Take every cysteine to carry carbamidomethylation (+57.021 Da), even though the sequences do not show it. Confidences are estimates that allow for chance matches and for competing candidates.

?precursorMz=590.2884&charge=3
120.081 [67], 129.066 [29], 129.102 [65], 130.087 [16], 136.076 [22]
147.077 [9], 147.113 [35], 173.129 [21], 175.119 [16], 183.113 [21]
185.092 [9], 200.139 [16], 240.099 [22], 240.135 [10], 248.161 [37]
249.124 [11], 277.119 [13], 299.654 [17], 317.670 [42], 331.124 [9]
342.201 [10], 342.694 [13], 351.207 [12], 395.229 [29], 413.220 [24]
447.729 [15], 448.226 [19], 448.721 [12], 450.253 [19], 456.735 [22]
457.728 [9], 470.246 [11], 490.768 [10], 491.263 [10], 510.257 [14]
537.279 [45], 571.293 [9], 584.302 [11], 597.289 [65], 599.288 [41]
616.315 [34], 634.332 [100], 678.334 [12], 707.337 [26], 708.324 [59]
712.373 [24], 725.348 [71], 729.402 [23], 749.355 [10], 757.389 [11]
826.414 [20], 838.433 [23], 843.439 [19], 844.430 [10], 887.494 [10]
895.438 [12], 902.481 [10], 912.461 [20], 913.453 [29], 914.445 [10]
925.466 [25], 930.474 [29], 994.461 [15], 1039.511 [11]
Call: EQFEKISSADPSGAFR (90%)
PTMs: none | Chemical formula: C77H117N21O27 | Calculated mass: 1767.8428 Da | Share of listed intensity explained: 22% | Bond coverage: 5 of 15 | Protein match: Laminin subunit beta-3 (LAMB3, Q13751) | Taxon: Homo sapiens | Observed mass: 1767.843 Da
Annotation: 175.119 -> y1+ +R; 537.279 -> y5+; 634.332 -> y6+ +P; 317.670 -> y6++; 749.355 -> y7+ +D; 994.461 -> y10+ +SSA; 240.099 -> b2-H2O+; 757.389 -> b6-H2O+; 120.081 -> immonium F

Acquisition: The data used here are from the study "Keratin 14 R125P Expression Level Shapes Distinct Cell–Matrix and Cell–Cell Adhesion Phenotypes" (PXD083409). Sample species: Homo sapiens. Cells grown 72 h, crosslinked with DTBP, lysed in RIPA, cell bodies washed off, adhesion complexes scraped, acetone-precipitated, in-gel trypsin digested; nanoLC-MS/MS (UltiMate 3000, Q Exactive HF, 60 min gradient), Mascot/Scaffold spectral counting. Conditions of this sample: material: integrin adhesion complexes from keratinocytes; time: 72 h culture; extract: DTBP-crosslinked integrin adhesion complex isolation, in-gel trypsin digestion. Digestion of the proteins employed trypsin. The instrument was Q Exactive HF.